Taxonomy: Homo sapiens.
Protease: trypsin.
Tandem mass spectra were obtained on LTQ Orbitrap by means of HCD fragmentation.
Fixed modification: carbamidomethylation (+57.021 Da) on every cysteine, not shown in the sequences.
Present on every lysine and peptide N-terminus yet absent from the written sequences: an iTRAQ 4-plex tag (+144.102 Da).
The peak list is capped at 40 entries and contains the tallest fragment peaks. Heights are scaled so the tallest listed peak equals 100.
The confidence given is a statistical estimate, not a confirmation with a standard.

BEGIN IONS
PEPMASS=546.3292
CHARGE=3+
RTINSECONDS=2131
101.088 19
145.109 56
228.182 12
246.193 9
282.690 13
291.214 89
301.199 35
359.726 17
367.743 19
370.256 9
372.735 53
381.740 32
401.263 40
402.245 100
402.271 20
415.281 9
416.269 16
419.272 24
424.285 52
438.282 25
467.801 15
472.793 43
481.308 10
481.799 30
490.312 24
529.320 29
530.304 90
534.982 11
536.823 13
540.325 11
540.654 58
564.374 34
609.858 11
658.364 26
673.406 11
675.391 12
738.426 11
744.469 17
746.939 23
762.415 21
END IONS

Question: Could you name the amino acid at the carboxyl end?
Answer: Lysine, written K.

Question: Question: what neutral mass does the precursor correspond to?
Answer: A neutral mass of 1635.966 Da follows from (m/z − 1.00728) × 3.

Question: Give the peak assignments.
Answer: 402.245 y2-NH3, 530.304 y3-NH3, 291.214 y1, 540.654 prec-NH3(3+), 145.109 tag ion, 372.735 b4-H2O(2+), 472.793 b6-H2O(2+), 401.263 y2-H2O, 564.374 b2, 381.740 b4(2+), 481.799 b6(2+), 529.320 y3-H2O, 658.364 y4-NH3, 438.282 b5(2+), 419.272 y2, 762.415 y5, 744.469 b4-H2O, 282.690 b2(2+), 536.823 b7-H2O(2+), 675.391 y4, 609.858 b8(2+), 540.325 prec-H2O(3+), 673.406 y9(2+), 370.256 internal-KP

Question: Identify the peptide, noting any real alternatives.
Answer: FKPTLSQQQK (0.99)

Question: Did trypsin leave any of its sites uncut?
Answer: No site was missed.